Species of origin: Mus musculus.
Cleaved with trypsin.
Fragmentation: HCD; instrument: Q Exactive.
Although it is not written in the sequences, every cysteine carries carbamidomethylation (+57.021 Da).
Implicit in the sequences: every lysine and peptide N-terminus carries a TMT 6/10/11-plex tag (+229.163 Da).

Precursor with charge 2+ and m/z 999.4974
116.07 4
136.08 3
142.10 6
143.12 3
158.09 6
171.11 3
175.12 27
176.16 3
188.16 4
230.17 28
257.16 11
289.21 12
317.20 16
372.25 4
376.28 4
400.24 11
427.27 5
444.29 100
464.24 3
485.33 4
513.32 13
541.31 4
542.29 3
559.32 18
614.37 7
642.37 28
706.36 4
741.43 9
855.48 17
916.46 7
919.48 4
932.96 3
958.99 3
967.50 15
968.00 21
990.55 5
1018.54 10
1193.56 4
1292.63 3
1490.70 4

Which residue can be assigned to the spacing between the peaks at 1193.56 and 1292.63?
Gap: 99.07 | Match: valine (V) | Residue mass: 99.07

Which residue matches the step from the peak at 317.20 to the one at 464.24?
The gap comes to 147.04. The residue that fits is methionine (M) with oxidation, residue mass 147.04.

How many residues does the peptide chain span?
A total of 15 residues.

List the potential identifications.
SM(ox)LEVNYPMEN(deam)GIVR
Confidence in the match: very high, 99%

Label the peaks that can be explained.
444.29 y4+, 230.17 whole tag, 642.37 b4-CH4SO+, 175.12 y1+, 968.00 parent-CH4SO++ isotope, 559.32 y5+, 855.48 b6-CH4SO+, 317.20 b1+, 967.50 parent-CH4SO++, 513.32 b3-CH4SO+, 289.21 a1+, 257.16 y2-NH3+, 400.24 b2-CH4SO+, 1018.54 b7-CH4SO+, 741.43 b5-CH4SO+, 916.46 y8+, 158.09 y1-NH3+, 427.27 y4-NH3+, 1490.70 b11-CH4SO+, 919.48 b6+, 706.36 b4+, 1193.56 y10+, 171.11 internal-GI, 542.29 y5-NH3+, 136.08 Imm-Y, 464.24 b2+, 1292.63 y11+, 143.12 internal-GI-CO

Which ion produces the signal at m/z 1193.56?
The peak at m/z 1193.56 belongs to y10+, i.e. the last 10 residues (NYPMENGIVR), charge 1+.

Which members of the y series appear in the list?
y1, y4, y5, y8, y10 and y11.

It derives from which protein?
Actin-related protein 2 (Actr2, P61161), residues 66 to 80 (shared; other genes: 1).